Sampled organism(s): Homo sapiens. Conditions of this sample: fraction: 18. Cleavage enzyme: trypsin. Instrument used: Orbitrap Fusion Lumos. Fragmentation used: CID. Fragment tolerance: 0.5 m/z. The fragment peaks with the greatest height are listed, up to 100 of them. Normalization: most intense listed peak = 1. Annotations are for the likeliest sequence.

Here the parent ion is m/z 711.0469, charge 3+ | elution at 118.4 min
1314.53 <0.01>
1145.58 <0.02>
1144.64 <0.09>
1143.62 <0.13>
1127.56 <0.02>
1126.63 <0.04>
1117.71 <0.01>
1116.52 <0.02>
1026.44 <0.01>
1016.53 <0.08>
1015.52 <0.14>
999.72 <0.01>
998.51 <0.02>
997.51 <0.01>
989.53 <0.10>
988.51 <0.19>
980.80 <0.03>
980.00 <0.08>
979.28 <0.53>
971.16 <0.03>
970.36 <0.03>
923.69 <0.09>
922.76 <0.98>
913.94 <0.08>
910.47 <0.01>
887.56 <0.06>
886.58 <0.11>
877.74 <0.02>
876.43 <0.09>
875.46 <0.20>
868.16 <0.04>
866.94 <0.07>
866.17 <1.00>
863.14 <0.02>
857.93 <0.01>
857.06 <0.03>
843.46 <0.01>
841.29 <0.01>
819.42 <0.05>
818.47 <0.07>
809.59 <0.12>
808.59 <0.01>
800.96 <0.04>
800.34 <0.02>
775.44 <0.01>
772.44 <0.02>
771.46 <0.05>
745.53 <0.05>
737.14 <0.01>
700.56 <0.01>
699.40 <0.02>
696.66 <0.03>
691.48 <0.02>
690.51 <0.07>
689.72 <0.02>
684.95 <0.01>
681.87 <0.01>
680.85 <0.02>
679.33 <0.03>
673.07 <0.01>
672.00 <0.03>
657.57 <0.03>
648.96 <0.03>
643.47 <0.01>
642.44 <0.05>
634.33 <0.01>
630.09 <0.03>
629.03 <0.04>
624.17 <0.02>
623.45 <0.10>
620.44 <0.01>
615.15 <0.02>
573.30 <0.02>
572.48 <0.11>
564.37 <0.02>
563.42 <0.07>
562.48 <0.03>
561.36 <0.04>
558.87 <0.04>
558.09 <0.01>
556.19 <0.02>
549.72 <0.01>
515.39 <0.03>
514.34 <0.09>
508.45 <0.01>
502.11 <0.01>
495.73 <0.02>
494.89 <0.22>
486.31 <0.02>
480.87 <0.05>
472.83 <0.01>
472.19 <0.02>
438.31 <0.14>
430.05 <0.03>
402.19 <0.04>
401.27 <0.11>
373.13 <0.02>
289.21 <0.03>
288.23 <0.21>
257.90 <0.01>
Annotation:
- y2, 288.23
- y3, 401.27
- y4, 514.34
- y5, 642.44
- y6, 771.46
- y7, 886.58
- y8, 1015.52
- y9, 1143.62
- y9++, 572.48
- y10++, 629.03
- y11++, 657.57
- b3, 561.36
- b4, 690.51
- b5, 818.47
- b6, 875.46
- b6++, 438.31
- b7, 988.51
- b7++, 494.89
- b8, 1116.52
- b8++, 558.87
- b9++, 623.45
- b11++, 745.53
- b12++, 809.59
- b13++, 866.17
- b14++, 922.76
- b15++, 979.28
- y9-H2O++, 563.42
- b10-H2O++, 672.00
- b13-H2O++, 857.06
- b14-H2O++ or b14-NH3++, 913.94
- y3 M+1, 402.19
- y4 M+1, 515.39
- y5 M+1, 643.47
- b4 M+1, 691.48
- y6 M+1, 772.44
- b6 M+1, 876.43
- y7 M+1, 887.56
- b7 M+1, 989.53
- y8 M+1, 1016.53
- b8 M+1, 1117.71
- y9 M+1, 1144.64
Proposed peptide: [TMT6plex]-SLMEQGIQEDEQLLLR
Confidence: near certain
Modified residues: a TMT 6/10/11-plex tag on the N-terminus | Mass error: -0.2 ppm | Explained intensity: 81% | Protein: Fermitin family homolog 1 (FERMT1, Q9BQL6) | Protein positions: 256-271 | Measured neutral mass: 2130.119 Da | Order taken from the database: S1-M3